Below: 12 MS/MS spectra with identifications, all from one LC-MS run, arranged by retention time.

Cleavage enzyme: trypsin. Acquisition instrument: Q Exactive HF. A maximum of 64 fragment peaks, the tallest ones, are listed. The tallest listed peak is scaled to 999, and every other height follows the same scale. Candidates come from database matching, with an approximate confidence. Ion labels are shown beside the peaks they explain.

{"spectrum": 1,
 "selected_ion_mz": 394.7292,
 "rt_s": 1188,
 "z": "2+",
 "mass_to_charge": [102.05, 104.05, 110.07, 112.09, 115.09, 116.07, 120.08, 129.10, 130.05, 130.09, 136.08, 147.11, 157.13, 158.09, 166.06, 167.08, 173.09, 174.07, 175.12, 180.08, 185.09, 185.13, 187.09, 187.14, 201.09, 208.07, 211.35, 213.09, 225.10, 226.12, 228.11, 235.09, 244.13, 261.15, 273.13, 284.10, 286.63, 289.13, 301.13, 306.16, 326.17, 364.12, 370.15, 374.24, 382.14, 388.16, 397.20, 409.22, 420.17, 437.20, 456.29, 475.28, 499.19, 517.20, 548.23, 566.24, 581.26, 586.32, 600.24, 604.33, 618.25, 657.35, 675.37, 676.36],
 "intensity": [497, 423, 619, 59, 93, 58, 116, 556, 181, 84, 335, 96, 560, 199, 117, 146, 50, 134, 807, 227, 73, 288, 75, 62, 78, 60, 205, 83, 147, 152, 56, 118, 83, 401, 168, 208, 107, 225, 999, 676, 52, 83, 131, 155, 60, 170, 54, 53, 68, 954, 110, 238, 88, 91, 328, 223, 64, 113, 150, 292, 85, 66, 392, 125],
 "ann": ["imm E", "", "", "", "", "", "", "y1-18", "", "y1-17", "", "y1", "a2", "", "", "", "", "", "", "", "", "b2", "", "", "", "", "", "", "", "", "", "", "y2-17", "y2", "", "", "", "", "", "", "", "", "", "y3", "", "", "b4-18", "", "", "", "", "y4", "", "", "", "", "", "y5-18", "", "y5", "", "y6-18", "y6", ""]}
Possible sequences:
  LAETLNK, 99%
PTMs: none | Theoretical neutral mass: 787.4440 Da | Backbone bonds with an ion: 6 of 6 | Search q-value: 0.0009 | Precursor neutral mass: 787.444 Da | Order not fixed by the main ion series: none

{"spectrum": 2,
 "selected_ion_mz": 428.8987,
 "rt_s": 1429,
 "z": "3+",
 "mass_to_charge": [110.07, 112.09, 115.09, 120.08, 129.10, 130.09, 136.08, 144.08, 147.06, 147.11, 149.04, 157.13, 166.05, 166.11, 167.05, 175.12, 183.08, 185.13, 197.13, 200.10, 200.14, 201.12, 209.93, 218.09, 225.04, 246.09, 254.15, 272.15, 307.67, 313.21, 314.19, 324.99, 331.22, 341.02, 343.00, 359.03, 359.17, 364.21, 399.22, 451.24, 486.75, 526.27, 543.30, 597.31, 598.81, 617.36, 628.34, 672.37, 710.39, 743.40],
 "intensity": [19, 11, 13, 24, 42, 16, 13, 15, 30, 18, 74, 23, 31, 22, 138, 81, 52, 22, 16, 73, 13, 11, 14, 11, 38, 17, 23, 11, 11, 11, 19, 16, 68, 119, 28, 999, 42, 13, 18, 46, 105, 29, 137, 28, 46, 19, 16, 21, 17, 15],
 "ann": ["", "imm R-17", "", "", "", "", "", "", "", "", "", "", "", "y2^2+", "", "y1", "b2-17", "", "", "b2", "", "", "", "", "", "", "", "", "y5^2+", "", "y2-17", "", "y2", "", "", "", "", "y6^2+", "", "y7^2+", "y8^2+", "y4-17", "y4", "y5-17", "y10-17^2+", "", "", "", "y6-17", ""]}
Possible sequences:
  AQIAC[+71.0371]LAPDRR, 90%
Precursor neutral mass: 1283.674 Da

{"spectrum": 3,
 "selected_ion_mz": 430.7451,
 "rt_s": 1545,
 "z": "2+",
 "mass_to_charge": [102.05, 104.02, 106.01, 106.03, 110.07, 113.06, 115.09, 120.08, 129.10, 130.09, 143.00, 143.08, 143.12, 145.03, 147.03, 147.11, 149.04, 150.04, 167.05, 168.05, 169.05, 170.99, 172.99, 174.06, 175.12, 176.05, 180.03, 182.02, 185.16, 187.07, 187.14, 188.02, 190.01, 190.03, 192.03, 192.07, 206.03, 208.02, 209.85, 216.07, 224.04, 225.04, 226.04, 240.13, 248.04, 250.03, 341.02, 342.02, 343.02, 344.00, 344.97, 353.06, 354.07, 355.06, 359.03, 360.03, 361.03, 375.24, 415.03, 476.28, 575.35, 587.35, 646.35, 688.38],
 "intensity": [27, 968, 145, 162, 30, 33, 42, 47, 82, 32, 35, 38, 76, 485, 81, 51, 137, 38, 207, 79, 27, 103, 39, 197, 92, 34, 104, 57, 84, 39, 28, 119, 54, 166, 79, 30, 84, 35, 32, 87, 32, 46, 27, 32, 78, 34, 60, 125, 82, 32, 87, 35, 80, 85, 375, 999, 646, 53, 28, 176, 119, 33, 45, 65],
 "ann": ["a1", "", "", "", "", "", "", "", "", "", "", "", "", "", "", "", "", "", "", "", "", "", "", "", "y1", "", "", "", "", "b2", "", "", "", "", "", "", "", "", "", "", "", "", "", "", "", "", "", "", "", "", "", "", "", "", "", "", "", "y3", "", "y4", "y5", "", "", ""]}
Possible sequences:
  EGVVTLSR, 90%
PTMs: none | Theoretical neutral mass: 859.4763 Da | Backbone bonds with an ion: 5 of 7 | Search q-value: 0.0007 | Precursor neutral mass: 859.476 Da | Order not fixed by the main ion series: E1-G2, L6-S7

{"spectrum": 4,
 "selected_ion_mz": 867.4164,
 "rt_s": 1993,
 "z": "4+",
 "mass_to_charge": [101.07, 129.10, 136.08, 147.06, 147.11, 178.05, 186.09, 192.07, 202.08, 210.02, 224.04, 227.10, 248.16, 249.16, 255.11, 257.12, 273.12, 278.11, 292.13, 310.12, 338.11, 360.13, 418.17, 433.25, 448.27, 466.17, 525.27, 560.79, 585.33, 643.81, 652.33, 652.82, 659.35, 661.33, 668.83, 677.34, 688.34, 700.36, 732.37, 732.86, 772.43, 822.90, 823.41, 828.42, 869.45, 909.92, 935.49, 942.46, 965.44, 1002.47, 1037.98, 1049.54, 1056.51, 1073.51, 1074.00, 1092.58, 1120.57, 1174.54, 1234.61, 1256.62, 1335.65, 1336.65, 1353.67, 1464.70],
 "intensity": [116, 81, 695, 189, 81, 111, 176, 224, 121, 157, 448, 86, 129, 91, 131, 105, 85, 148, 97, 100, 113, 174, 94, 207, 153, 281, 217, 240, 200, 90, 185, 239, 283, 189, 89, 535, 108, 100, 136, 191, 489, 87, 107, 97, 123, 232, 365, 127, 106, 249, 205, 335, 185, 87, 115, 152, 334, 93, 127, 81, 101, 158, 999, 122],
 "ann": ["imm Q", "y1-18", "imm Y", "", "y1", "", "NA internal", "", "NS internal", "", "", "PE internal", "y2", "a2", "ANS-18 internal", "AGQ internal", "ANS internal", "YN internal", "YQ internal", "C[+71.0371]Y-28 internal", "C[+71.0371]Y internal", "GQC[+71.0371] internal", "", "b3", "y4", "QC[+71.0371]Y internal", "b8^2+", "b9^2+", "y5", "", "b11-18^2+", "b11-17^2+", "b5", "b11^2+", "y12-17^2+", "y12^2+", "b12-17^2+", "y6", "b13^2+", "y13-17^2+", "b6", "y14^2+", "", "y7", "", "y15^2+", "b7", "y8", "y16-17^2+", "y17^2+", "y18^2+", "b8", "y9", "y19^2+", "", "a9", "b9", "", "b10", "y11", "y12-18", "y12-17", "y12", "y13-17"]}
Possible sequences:
  IYRPEIYNANSAAGQC[+71.0371]YQPSLNNQDHSLTK, 90%
Precursor neutral mass: 3465.636 Da

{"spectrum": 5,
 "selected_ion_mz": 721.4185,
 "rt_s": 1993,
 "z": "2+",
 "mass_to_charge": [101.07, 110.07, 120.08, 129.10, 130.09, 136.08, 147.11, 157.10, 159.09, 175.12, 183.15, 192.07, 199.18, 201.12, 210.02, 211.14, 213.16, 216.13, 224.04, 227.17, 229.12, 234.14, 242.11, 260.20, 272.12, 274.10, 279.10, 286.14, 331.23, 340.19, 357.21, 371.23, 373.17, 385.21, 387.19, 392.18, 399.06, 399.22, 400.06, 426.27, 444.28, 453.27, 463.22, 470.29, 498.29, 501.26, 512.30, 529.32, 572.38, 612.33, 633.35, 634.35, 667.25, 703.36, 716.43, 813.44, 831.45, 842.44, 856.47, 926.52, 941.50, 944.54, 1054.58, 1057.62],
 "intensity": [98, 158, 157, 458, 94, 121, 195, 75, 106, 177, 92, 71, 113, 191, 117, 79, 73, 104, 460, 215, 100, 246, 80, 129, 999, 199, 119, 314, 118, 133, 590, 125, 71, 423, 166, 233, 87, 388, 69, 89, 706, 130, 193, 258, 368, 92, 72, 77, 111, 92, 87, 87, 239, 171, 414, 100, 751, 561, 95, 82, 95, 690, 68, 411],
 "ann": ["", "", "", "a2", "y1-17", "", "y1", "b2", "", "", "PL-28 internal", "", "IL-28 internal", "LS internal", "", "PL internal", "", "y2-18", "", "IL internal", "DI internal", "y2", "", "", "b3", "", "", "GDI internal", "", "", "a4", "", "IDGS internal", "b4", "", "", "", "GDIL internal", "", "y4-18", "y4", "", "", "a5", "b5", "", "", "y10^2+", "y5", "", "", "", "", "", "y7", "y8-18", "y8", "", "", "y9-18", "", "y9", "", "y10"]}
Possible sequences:
  VGDILIDGSKPLSK, 99%
PTMs: none | Theoretical neutral mass: 1440.8188 Da | Backbone bonds with an ion: 10 of 13 | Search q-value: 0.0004 | Precursor neutral mass: 1440.822 Da | Order not fixed by the main ion series: V1-G2, G8-S9, P11-L12

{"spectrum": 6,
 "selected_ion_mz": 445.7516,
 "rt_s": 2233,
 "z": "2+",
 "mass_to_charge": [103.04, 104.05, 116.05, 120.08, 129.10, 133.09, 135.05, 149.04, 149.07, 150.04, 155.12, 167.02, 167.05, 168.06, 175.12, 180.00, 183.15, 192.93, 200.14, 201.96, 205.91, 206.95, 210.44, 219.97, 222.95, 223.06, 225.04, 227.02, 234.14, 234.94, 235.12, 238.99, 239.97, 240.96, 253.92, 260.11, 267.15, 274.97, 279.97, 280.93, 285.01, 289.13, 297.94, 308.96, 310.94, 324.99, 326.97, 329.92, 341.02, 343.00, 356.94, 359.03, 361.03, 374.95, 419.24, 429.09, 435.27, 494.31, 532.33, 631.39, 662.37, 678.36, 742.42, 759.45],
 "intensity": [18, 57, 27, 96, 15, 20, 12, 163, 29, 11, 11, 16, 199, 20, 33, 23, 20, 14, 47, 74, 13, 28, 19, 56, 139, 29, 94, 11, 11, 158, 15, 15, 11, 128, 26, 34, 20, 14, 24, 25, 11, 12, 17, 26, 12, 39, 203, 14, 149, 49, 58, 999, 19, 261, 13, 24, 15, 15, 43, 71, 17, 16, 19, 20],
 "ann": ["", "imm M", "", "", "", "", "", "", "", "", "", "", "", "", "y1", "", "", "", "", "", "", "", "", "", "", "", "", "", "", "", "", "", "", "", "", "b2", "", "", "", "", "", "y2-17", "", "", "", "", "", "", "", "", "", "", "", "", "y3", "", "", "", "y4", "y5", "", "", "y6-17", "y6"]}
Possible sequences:
  MQVLIMR, 90%
PTMs: none | Theoretical neutral mass: 889.4878 Da | Backbone bonds with an ion: 5 of 6 | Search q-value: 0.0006 | Precursor neutral mass: 889.489 Da | Order not fixed by the main ion series: I5-M6

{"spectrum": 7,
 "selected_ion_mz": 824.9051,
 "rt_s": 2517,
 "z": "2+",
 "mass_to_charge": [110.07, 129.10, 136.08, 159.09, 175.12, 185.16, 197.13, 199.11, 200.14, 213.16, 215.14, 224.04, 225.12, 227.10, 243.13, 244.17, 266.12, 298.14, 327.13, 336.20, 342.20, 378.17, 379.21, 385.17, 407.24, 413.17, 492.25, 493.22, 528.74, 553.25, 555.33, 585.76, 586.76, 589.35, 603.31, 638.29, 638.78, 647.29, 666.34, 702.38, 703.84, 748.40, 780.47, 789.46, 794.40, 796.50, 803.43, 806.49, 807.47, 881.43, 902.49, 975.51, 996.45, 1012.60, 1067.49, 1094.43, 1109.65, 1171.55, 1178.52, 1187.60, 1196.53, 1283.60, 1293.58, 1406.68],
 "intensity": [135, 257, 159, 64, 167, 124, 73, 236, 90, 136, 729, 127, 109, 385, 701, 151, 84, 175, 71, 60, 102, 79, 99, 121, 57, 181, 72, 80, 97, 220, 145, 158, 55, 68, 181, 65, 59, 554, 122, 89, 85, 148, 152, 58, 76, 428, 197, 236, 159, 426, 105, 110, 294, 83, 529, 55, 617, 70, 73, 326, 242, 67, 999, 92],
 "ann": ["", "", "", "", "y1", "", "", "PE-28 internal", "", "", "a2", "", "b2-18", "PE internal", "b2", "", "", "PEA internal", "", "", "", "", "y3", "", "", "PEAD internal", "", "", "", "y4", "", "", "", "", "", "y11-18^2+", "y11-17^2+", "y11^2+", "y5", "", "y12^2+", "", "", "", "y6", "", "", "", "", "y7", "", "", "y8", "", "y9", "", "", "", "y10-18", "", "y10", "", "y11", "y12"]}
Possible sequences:
  EILPEADSQIC[+71.0371]GFR, 90%
Precursor neutral mass: 1647.796 Da

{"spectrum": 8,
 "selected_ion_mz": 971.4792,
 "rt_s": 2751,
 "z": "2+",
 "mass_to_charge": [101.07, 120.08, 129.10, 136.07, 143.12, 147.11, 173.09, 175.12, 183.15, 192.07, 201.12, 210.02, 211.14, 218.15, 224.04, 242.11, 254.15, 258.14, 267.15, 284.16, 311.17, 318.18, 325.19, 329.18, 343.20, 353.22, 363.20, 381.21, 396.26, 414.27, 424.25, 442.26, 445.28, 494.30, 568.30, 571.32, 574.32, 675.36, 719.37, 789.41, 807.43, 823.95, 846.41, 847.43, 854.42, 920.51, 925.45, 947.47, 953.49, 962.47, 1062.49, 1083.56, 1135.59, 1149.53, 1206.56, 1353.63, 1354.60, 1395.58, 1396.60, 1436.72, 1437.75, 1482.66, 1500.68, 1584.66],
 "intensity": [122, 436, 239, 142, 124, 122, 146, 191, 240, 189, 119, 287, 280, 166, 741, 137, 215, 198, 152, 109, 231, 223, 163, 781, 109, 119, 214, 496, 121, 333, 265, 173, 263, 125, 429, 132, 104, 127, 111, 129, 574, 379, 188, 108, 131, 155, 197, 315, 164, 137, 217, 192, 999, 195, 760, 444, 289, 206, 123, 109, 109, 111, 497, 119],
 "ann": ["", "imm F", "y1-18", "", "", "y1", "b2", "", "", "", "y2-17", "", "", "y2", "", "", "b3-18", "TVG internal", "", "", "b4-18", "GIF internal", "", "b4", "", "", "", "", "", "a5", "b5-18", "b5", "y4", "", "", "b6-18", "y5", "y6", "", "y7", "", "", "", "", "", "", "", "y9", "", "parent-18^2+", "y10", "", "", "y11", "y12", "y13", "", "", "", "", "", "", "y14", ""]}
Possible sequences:
  ATVGIFFGSDTGNTENIAK, 99%
PTMs: none | Theoretical neutral mass: 1940.9480 Da | Backbone bonds with an ion: 14 of 18 | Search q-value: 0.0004 | Precursor neutral mass: 1940.944 Da | Order not fixed by the main ion series: A1-T2, V3-G4, T11-G12, N16-I17

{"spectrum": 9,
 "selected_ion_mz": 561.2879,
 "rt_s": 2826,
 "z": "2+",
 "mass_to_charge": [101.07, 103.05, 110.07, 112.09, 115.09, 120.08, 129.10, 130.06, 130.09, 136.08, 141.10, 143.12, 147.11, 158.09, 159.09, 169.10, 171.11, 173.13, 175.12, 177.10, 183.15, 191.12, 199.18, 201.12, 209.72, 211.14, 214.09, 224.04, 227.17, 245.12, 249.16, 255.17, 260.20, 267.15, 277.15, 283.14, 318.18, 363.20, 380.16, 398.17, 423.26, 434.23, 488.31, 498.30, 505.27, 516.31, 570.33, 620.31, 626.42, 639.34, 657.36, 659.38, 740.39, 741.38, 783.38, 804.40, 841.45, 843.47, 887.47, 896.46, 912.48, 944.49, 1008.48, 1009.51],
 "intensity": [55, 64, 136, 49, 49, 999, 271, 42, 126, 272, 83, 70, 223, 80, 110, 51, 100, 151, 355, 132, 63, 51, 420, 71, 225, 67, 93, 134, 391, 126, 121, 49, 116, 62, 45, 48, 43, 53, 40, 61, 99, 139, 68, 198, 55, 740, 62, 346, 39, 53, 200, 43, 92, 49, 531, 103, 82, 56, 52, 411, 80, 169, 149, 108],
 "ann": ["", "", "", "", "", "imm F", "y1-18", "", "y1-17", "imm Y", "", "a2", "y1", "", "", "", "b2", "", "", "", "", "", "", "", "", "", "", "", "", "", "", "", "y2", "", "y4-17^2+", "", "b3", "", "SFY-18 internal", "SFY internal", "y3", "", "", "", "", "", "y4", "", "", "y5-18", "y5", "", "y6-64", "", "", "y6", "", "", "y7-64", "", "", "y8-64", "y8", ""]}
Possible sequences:
  LGFM(ox)SFYIK, 99%
PTMs: oxidation on M4 | Theoretical neutral mass: 1120.5627 Da | Backbone bonds with an ion: 8 of 8 | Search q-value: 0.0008 | Precursor neutral mass: 1120.561 Da | Order not fixed by the main ion series: none

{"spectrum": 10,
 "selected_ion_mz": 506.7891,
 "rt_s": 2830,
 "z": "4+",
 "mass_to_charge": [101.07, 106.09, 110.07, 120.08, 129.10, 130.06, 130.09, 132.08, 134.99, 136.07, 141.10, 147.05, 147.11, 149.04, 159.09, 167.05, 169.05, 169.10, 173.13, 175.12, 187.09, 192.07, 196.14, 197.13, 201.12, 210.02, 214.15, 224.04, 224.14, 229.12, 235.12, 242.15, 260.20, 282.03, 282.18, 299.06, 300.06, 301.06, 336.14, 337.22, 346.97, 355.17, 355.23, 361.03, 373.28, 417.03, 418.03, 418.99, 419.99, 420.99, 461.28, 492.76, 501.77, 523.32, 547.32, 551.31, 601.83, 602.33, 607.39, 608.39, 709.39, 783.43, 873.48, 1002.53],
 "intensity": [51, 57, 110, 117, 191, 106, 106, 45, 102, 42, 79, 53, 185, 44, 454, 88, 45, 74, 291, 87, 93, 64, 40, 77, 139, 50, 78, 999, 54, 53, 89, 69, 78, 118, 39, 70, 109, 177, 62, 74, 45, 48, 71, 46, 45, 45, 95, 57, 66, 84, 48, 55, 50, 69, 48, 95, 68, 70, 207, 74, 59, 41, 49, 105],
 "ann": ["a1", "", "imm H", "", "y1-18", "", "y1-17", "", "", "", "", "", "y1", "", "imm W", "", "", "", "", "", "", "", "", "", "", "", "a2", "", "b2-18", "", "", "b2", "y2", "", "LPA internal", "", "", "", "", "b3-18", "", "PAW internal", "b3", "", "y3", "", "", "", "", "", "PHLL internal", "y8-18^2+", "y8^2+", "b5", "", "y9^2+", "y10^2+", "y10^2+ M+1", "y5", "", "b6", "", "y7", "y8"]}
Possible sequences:
  QILPAWLTVEEHPHLLK, 99%
PTMs: none | Theoretical neutral mass: 2023.1255 Da | Backbone bonds with an ion: 12 of 16 | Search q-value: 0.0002 | Precursor neutral mass: 2023.127 Da | Order not fixed by the main ion series: Q1-I2, P4-A5, E11-H12, P13-H14

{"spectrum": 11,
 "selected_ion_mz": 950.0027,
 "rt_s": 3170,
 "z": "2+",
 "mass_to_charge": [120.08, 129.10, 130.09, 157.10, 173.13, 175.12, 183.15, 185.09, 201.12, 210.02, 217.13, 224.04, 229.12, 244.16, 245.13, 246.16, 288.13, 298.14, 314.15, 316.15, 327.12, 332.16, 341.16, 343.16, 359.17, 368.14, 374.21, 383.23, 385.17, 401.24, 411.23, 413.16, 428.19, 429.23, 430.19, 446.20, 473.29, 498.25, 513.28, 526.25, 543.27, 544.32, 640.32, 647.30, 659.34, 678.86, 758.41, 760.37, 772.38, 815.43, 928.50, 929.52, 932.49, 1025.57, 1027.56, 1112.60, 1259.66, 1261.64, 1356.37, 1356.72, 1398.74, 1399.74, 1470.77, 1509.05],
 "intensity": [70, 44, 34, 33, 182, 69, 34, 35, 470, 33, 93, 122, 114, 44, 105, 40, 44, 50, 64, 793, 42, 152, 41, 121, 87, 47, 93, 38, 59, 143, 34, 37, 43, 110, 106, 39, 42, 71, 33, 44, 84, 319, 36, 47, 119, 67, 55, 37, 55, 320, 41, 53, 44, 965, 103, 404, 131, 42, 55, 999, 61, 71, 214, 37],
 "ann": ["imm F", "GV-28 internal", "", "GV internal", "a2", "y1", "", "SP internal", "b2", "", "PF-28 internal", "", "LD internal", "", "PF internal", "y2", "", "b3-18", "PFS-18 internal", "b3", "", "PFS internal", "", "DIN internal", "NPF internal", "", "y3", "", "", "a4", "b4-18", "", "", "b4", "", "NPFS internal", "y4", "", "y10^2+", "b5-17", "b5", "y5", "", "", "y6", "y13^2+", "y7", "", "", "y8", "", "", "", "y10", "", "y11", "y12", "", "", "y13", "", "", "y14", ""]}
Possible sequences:
  SLDINPFSPIGVDAVQAR, 99%
PTMs: none | Theoretical neutral mass: 1897.9898 Da | Backbone bonds with an ion: 15 of 17 | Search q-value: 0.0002 | Precursor neutral mass: 1897.991 Da | Order not fixed by the main ion series: S1-L2, P9-I10

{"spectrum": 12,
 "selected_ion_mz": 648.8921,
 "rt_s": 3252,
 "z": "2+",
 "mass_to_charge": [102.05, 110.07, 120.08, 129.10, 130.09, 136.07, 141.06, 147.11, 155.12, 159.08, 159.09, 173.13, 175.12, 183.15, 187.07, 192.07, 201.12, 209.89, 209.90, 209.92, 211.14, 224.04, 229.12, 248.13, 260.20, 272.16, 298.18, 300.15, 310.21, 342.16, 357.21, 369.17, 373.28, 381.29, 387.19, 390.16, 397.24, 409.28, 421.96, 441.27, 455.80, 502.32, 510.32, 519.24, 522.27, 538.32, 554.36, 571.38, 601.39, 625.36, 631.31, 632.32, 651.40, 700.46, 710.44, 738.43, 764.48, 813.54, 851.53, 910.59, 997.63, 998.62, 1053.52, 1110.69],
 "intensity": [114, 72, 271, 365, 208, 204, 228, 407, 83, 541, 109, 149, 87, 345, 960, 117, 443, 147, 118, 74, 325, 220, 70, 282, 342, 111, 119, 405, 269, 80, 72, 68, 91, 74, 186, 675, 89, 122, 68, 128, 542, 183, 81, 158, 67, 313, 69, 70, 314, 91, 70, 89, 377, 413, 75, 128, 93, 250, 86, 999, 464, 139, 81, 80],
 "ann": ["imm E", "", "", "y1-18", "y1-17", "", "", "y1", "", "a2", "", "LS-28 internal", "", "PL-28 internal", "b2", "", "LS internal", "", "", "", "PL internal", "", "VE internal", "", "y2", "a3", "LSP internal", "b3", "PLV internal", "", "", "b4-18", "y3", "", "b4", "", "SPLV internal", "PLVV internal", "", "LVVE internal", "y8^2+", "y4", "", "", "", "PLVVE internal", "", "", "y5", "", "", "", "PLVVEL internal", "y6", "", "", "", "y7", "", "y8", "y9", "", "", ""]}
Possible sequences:
  GELSPLVVELIK, 99%
PTMs: none | Theoretical neutral mass: 1295.7701 Da | Backbone bonds with an ion: 10 of 11 | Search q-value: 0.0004 | Precursor neutral mass: 1295.770 Da | Order not fixed by the main ion series: G1-E2